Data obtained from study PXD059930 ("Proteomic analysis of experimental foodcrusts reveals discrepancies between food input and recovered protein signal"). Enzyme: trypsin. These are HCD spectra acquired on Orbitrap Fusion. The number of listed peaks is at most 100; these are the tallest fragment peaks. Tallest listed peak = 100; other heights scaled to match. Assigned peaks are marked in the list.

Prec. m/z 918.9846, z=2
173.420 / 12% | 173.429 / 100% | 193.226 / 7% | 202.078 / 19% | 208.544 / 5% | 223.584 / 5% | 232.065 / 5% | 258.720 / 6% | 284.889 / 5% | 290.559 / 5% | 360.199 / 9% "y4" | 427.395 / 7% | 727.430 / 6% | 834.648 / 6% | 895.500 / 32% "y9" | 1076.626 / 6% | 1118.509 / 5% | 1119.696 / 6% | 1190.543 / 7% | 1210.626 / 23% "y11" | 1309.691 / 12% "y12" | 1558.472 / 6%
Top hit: NSVNLVWEPPLIDGGAR (confidence 90%)
PTMs: none
Formula: C82H129N23O25
Calculated monoisotopic mass: 1835.9530 Da
Mass error: +0.9 ppm
Cleavages seen: 4 of 16
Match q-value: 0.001
Residues whose order the peaks leave open: N1-L5, W7-E8, P9-D13, G14-R17